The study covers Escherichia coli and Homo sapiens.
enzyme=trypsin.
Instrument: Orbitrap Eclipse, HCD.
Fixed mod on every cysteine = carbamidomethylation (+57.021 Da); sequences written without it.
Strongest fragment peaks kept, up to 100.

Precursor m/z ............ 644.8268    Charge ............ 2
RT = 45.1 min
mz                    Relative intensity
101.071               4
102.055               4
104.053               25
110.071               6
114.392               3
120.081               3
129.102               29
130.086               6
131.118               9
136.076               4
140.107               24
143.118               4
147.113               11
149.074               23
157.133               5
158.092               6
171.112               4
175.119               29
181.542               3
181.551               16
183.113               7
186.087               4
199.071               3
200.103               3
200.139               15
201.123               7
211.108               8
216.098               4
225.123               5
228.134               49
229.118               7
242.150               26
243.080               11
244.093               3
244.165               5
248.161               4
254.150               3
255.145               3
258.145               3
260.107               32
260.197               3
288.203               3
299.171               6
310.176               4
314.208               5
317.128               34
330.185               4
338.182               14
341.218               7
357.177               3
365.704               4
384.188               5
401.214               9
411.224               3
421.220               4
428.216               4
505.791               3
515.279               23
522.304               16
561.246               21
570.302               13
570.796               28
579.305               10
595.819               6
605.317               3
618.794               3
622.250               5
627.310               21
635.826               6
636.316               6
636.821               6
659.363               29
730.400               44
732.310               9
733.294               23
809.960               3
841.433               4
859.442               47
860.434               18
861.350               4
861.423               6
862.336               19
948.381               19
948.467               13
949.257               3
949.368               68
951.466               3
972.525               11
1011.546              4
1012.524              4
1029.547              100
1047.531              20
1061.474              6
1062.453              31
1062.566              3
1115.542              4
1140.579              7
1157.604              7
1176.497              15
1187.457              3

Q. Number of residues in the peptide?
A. Residue count: 10.

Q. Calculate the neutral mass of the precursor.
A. Neutral mass: 1287.639 Da; formula: (m/z − 1.00728) × 2.

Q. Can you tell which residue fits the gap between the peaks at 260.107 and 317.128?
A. A gap of 57.021 fits glycine (G), residue mass 57.021.

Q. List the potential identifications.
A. MQGLEAHK[Propionyl]YR - 90%

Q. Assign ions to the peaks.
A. 1029.547 y8 | 859.442 y6 | 730.400 y5 | 317.128 b3 | 260.107 b2 | 175.119 y1 | 659.363 y4 | 570.796 y9-NH3^2 | 104.053 imm M | 515.279 y8^2 | 522.304 y3 | 338.182 y2 | 570.302 y9-H2O^2 | 972.525 y7 | 243.080 b2-NH3 | 579.305 y9^2 | 1157.604 y9 | 1140.579 y9-NH3 | 110.071 imm H | 158.092 y1-NH3 | 636.821 precursor-NH3^2 13C | 636.316 precursor-NH3^2 | 299.171 internal QGL | 635.826 precursor-H2O^2 | 102.055 imm E | 143.118 internal GL-CO | 1012.524 y8-NH3 | 841.433 y6-H2O | 421.220 y6-H2O^2 | 136.076 imm Y | 171.112 internal GL | 1011.546 y8-H2O | 101.071 imm Q | 186.087 internal QG | 428.216 internal QGLE | 365.704 y5^2 | 951.466 b8

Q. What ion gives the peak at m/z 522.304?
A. Peak at m/z 522.304, assigned y3: the last 3 residues (KYR), charge 1+.

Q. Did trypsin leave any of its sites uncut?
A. None were missed.

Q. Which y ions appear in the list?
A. y1, y2, y3, y4, y5, y6, y7, y8 and y9.